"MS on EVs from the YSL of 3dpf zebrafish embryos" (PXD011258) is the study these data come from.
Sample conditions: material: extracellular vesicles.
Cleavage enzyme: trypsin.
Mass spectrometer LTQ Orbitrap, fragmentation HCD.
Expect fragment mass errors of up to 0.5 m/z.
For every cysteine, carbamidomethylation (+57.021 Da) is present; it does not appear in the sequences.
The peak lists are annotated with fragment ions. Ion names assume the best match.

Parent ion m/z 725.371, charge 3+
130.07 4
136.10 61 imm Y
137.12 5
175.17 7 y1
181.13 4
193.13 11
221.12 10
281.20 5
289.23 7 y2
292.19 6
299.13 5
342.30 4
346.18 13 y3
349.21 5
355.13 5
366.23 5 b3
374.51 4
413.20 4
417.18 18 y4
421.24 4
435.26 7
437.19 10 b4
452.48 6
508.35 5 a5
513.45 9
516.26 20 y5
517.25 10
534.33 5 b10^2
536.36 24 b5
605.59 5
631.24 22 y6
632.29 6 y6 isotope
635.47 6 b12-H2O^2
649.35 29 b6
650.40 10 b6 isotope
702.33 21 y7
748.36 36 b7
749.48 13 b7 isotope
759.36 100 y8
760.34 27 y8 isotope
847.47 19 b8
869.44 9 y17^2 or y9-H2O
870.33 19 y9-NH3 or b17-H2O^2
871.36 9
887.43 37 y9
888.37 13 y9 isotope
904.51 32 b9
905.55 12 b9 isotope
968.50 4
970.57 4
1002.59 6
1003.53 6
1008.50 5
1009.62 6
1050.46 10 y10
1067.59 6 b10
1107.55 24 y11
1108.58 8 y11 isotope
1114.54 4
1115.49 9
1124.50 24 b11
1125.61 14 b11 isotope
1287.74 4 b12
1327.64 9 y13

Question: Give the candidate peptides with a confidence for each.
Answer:
* LDHAVLVVGYGYQGADVAGNR (confidence 99%)